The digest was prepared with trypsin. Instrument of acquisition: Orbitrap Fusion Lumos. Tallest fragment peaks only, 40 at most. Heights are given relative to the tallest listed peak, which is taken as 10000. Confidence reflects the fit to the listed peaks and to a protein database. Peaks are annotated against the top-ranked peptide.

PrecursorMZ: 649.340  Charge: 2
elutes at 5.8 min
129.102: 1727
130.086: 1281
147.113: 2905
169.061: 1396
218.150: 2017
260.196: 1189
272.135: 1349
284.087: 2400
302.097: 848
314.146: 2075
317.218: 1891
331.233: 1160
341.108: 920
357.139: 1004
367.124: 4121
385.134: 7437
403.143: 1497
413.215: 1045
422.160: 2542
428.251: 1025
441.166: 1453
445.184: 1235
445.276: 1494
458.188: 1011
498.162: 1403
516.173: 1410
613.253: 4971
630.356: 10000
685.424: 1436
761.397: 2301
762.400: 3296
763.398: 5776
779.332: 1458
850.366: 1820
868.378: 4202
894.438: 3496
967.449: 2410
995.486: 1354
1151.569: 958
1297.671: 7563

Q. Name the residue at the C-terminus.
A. That is lysine (K).

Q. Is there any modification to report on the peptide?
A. No, none to report.

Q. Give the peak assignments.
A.
- 147.113: y_1 +K
- 260.196: y_2 +L
- 331.233: y_3 +A
- 685.424: y_7
- 272.135: b_2 +RD
- 613.253: b_5 +PED
- 868.378: b_8 +PSA
- 967.449: b_9 +V
- 1151.569: b_11 +AL
- 129.102: y_1-H2O
- 130.086: y_1-NH3
- 779.332: b_7-H2O
- 850.366: b_8-H2O
- 1297.671: parent

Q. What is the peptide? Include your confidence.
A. RDPEDPSAVALK
How sure: very high, 99%

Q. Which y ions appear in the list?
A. y1, y2, y3 and y7.

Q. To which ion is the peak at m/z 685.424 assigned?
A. m/z 685.424 is y_7: the last 7 residues (PSAVALK), charge 1+.

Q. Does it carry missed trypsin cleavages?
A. Cleavage was missed after R1, for a total of 1.

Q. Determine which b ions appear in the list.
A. b2, b5, b8, b9 and b11.